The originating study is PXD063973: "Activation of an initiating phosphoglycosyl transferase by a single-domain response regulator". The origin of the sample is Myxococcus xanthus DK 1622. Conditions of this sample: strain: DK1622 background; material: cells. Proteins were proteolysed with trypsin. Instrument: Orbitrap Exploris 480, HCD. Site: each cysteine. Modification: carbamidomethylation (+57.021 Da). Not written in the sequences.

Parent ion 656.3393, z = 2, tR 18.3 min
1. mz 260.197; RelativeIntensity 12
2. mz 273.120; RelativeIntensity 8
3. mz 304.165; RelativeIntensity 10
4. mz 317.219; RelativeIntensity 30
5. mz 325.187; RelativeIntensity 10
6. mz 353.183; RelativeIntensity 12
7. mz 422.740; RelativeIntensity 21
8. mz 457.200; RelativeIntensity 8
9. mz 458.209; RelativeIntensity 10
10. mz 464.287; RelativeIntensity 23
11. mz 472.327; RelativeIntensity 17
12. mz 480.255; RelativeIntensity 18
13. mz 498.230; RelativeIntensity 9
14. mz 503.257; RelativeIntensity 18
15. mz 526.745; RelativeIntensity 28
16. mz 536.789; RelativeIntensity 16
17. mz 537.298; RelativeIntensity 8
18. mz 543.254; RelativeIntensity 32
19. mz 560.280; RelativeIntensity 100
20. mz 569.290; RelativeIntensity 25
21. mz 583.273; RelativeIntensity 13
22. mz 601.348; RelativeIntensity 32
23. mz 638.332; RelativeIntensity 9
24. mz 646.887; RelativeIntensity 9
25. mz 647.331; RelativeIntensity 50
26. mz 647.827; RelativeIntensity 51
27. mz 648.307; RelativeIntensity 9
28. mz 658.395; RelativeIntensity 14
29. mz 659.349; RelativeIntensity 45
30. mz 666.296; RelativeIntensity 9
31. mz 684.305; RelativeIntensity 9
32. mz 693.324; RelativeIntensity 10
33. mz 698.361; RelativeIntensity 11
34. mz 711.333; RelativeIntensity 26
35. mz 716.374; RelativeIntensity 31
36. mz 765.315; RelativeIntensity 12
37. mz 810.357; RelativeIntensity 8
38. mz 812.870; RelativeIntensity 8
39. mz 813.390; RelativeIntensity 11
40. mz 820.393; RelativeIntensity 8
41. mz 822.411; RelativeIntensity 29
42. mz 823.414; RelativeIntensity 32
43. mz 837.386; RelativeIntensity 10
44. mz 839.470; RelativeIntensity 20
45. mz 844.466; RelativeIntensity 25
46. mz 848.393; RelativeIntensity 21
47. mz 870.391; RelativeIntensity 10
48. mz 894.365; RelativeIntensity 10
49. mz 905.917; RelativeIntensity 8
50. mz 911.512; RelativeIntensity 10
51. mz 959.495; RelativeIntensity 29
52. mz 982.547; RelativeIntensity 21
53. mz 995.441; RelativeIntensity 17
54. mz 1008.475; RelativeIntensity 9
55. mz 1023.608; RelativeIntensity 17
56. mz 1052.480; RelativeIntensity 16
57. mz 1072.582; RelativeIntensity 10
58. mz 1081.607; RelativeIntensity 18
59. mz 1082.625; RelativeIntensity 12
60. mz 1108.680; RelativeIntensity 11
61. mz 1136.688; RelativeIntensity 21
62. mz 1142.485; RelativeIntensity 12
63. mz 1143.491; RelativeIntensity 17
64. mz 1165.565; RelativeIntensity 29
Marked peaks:
260.197: y2
317.219: y3
325.187: a3
353.183: b3
422.740: y7(2+)
464.287: y4
480.255: y8(2+)
498.230: b8(2+)
526.745: b9(2+)
536.789: y9(2+)
601.348: y5
647.331: p-H2O(2+)
647.827: p-NH3(2+)
693.324: b6-H2O
698.361: y6-H2O
711.333: b6
716.374: y6
820.393: a7
844.466: y7
848.393: b7
959.495: y8
1052.480: b9
1072.582: y9
1165.565: b10
Sequences that fit:
1) [Gln->pyro-Glu]-QQLDKDHFGIK (0.99)
Modified residues: cyclisation to pyroglutamate on the N-terminus
Theoretical neutral mass: 1310.6619 Da
Precursor mass error: +1.6 ppm
Matched intensity: 44%
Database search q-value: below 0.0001
Neutral mass: 1310.664 Da
Residues the ladder does not order: Q1-Q2